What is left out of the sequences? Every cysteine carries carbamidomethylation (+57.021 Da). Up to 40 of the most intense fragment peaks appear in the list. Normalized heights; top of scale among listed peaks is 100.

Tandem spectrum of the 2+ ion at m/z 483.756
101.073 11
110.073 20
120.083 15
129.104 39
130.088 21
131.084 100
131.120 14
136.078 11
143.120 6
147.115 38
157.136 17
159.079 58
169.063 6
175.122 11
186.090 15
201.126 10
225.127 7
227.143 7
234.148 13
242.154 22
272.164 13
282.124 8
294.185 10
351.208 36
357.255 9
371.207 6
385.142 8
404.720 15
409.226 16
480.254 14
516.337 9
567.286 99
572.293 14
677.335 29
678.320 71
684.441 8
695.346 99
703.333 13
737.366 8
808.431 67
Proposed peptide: SAIQSEGFK
Confidence: secure
Lower-ranked matches: n/a
Modifications: none | Molecular formula: C42H67N11O15 | Cleavages seen: 7 of 8 | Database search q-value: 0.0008 | Taxon: Brochothrix thermosphacta | Precursor neutral mass: 965.497 Da | Peptide ends: one end was not made by the enzyme | Order taken from the database: S1-A2
Assigned peaks: Q immonium (101.073), F immonium (120.083), y1-H2O (129.104), y1-NH3 (130.088), a2 (131.084), y1 (147.115), b2 (159.079), int. IQ (242.154), b3 (272.164), y2 (294.185), y3 (351.208), y7++ (404.720), y4 (480.254), y5 (567.286), y6-H2O (677.335), y6-NH3 (678.320), y6 (695.346), y7 (808.431)

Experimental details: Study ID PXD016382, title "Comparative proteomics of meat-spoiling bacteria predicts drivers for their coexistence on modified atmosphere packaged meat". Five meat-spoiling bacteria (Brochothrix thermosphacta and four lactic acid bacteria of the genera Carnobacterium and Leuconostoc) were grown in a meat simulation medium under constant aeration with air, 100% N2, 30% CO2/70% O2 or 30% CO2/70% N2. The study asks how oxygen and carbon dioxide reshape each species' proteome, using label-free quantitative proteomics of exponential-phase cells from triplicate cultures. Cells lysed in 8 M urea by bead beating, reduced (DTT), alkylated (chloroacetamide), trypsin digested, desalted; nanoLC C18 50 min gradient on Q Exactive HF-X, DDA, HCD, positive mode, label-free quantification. Sample conditions: material: bacterial cells; medium: meat simulation medium; time: exponential growth phase. Protease for the digest: trypsin. Instrument and fragmentation method: Q Exactive HF-X, HCD.